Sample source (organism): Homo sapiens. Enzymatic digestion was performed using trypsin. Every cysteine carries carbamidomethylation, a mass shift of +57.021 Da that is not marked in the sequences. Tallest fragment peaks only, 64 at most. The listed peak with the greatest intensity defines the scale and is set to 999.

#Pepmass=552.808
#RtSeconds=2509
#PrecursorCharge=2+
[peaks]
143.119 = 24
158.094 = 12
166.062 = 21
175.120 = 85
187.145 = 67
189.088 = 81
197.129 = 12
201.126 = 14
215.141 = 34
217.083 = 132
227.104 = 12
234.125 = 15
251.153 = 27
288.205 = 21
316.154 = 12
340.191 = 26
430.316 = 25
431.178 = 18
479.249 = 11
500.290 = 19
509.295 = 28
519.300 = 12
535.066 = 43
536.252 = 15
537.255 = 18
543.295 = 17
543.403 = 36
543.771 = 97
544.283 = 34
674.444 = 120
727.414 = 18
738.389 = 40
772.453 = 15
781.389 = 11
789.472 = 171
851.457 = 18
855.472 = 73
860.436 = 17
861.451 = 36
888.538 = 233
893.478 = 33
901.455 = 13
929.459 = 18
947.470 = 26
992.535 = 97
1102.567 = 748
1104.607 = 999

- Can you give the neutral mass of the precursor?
  (m/z − 1.00728) × 2 = 1103.601 Da.

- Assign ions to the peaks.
  - y(1), 175.120
- y(2), 288.205
- y(3), 430.316
- y(4), 543.403
- y(5), 674.444
- y(6), 789.472
- y(7), 888.538
- y(8)++, 509.295
- b(2), 217.083
- b(3), 316.154
- b(4), 431.178
- y(1)-NH3, 158.094
- y(8)-H2O++, 500.290
- a(2), 189.088

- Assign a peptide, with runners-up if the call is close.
  - SEVDMLK(me)IR | fairly high, 90%

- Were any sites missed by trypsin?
  There are none.

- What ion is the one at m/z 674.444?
  The peak at m/z 674.444 is assigned to y(5), which represents the last 5 residues (MLKIR), charge 1+.

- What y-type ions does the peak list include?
  y1, y2, y3, y4, y5, y6, y7 and y8.

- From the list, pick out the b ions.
  b2, b3 and b4.